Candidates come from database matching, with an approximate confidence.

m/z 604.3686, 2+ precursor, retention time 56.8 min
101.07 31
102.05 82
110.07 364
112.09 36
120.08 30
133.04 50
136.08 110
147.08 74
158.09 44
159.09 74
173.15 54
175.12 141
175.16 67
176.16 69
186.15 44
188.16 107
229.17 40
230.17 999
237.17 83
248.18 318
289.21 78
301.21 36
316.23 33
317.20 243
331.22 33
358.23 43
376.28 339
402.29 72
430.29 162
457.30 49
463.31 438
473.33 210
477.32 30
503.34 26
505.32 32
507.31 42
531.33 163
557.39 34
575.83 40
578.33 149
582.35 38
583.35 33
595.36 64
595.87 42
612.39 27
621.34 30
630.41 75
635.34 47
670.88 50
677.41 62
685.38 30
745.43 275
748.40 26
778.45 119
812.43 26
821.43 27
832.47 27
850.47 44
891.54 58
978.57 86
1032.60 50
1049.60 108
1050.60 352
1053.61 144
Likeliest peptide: [TMT6plex]-SLTVDSK[TMT6plex]
Certainty: 0.99
Could also be: -
PTMs: a TMT 6/10/11-plex tag on the N-terminus and a TMT 6/10/11-plex tag on K7 | Chemical formula: C47[13C]8H96N10[15N]2O17 | Calculated mass: 1206.7225 Da | Bond coverage: 6 of 6 | Neutral mass: 1206.723 Da | Peptide ends: one end was not made by the enzyme
Peak assignments:
mz,ion
230.17,cleaved tag
463.31,y(2)
376.28,y(1)
745.43,b(5)
317.20,b(1)
531.33,b(3)
430.29,b(2)
578.33,y(3)
778.45,y(5)
289.21,a(1)
630.41,b(4)
402.29,a(2)
595.36,p-H2O(2+)
677.41,y(4)
891.54,y(6)
832.47,b(6)
612.39,b(4)-H2O
503.34,a(3)

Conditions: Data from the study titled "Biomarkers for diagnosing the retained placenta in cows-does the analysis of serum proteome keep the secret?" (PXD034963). Sample: Bos taurus. The study asked whether the serum proteome of dairy cows reveals biomarkers of retained placenta. Serum collected 12-24 h after calving from 9 cows with retained placenta and 6 with physiologic puerperium was compared by TMT-labelled LC-MS/MS, with each run holding five samples plus a pooled internal standard. Sample details: material: serum; time: 12-24 h after calving; mixed groups: retained placenta and physiologic puerperium samples plus pooled internal standard. Digest: trypsin. Measured on Q Exactive.